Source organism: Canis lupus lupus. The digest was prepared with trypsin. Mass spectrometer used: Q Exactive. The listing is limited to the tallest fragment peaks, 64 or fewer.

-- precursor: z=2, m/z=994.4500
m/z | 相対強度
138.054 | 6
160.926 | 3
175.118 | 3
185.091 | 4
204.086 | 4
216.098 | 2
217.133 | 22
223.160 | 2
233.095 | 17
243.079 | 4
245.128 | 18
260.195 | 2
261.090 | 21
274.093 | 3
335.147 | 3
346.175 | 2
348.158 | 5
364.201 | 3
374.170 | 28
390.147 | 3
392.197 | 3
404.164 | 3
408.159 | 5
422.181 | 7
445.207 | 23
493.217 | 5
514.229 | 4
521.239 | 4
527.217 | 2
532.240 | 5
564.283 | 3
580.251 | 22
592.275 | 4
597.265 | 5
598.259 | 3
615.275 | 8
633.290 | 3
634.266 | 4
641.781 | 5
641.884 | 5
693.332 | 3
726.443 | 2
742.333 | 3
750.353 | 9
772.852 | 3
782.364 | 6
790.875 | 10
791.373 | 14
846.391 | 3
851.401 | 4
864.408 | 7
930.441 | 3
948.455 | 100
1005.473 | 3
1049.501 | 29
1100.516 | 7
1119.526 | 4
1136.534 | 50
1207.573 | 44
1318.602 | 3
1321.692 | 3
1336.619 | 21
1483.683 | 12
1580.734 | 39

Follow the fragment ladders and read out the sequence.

The precursor at m/z 994.4500 with charge 2+ has a neutral mass of 1986.885 Da.

y series read C-terminus first; origin at water plus a proton (19.018):
y1 175.118: +156.100 = R
y2 335.147: +160.029 = C(+57.02)
y3 422.181: +87.034 = S
y4 493.217: +71.036 = A
y5 580.251: +87.034 = S
y6 693.332: +113.081 = L/I
y7 750.353: +57.021 = G
y8 851.401: +101.048 = T
y9 948.455: +97.054 = P
y10 1049.501: +101.046 = T
y11 1136.534: +87.033 = S
y12 1207.573: +71.039 = A
y13 1336.619: +129.046 = E
y14 1483.683: +147.064 = F
y15 1580.734: +97.051 = P
From the last y ion to the intact peptide (MH+): 407.16 = residues not identified by this step

b series, N-terminal end first, starting from the mass of a proton (1.007):
b2 261.090: +260.083 = a gap that fits E + M (order open)
b3 408.159: +147.069 = F

These singly charged ions give only part of the sequence: <260.083>FPFEASTPTGLSASC[+57.0215]R. L = Leu or Ile.

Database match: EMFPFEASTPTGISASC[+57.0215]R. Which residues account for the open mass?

260.083 Da is EM, whose residues add up to 260.083.
The whole peptide comes to 1986.882 Da, against 1986.885 measured.

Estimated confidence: 0.99
Peaks accounted for: {"175.118": "y1", "217.133": "internal FP-CO", "233.095": "a2", "243.079": "b2-H2O", "245.128": "internal FP", "261.090": "b2", "335.147": "y2", "374.170": "internal PFE", "390.147": "b3-H2O", "392.197": "internal FPF", "408.159": "b3", "422.181": "y3", "445.207": "internal PFEA", "493.217": "y4", "521.239": "internal FPFE", "532.240": "internal PFEAS", "580.251": "y5", "633.290": "internal PFEAST", "634.266": "b5-H2O", "693.332": "y6", "750.353": "y7", "782.364": "y15-NH3++", "790.875": "y15++", "791.373": "y15++ isotope", "851.401": "y8", "864.408": "y16++", "930.441": "y9-H2O", "948.455": "y9", "1049.501": "y10", "1136.534": "y11", "1207.573": "y12", "1318.602": "y13-H2O", "1336.619": "y13", "1483.683": "y14", "1580.734": "y15"}